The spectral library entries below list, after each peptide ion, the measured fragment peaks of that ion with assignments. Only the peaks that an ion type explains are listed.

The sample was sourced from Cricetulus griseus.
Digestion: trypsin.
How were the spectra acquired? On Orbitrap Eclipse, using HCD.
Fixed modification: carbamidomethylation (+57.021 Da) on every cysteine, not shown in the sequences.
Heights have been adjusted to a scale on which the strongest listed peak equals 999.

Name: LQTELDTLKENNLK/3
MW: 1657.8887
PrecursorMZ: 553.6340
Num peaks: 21
203.10 138 internal TE-CO
225.12 194 b2-NH3
231.10 280 internal TE
242.15 265 b2
260.20 73 y2
480.28 113 y8++
488.28 76 y4
537.79 161 y9++
594.33 297 y10++
617.32 160 y5
658.85 146 y11++
700.37 112 y12-H2O++
709.38 999 y12++
745.42 233 y6
764.41 112 y13-H2O++
764.90 433 y13-NH3++
773.41 91 y13++
858.51 80 y7
959.55 142 y8
1074.58 196 y9
1187.65 103 y10
Conf.: 0.99

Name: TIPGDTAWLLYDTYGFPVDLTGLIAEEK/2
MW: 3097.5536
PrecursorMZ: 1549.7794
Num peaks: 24
270.11 159 internal PGD
276.16 109 y2
442.19 151 internal PGDTA
476.24 386 y4
589.33 157 y5
628.28 280 internal PGDTAW
759.43 183 y7
824.39 165 b8-H2O
842.40 109 b8
860.47 150 y8
937.47 365 b9-H2O
955.48 148 b9
973.55 135 y9
1050.58 112 b10-H2O
1088.59 180 y10
1284.70 999 y12
1431.76 184 y13
1488.79 366 y14
1489.80 540 y14 isotope
1752.92 183 y16
1753.91 259 y16 isotope
1867.95 175 y17
2031.01 272 y18
2032.02 482 y18 isotope
Conf.: 0.99

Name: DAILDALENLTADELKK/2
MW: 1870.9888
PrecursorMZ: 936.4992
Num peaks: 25
159.08 109 a2
187.07 298 b2
228.13 135 internal NL
300.15 999 b3
342.20 119 internal ILD
413.24 197 b4
517.34 161 y4
528.27 169 b5
571.31 104 a6
599.30 495 b6
632.36 123 y5
703.40 137 y6
730.37 120 y13++
786.92 274 y14++
804.46 352 y7
843.45 145 y15++
927.48 138 precursor-H2O++
1031.57 531 y9
1143.59 112 y10-NH3
1160.61 688 y10
1273.69 502 y11
1344.75 380 y12
1442.74 109 y13-NH3
1459.75 812 y13
1572.84 452 y14
Conf.: 0.99